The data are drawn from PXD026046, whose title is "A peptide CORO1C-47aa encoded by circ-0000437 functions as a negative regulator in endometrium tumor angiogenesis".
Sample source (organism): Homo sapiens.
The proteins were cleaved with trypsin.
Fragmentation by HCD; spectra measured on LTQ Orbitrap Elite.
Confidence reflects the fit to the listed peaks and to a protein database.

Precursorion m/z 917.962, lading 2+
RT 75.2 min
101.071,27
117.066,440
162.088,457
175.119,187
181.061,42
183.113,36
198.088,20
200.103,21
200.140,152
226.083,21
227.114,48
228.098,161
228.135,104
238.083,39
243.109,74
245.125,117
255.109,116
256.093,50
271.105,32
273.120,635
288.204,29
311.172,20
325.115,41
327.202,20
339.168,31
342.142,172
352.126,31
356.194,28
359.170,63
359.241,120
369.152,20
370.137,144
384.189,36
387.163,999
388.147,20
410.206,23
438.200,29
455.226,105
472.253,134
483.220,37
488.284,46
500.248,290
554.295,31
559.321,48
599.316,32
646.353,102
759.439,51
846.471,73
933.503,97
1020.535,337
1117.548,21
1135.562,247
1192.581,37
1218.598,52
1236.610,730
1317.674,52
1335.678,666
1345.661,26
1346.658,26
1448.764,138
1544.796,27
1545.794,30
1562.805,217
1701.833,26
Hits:
  [+57.0215]-SQNIVTDSSSLSAEAIR (uncertain)
Peak identities: 101.071 (imm Q), 117.066 (a1), 175.119 (y1), 200.140 (int NI-CO), 228.135 (int NI), 243.109 (int QN), 245.125 (a2), 255.109 (b2-H2O), 256.093 (b2-NH3), 273.120 (b2), 288.204 (y2), 327.202 (int NIV), 356.194 (int QNI), 359.170 (a3), 359.241 (y3), 369.152 (b3-H2O), 370.137 (b3-NH3), 387.163 (b3), 472.253 (a4), 483.220 (b4-NH3), 488.284 (y4), 500.248 (b4), 559.321 (y5), 599.316 (b5), 646.353 (y6), 759.439 (y7), 846.471 (y8), 933.503 (y9), 1020.535 (y10), 1117.548 (y11-H2O), 1135.562 (y11), 1218.598 (y12-H2O), 1236.610 (y12), 1317.674 (y13-H2O), 1335.678 (y13), 1448.764 (y14), 1544.796 (y15-H2O), 1545.794 (y15-H2O 13C), 1562.805 (y15)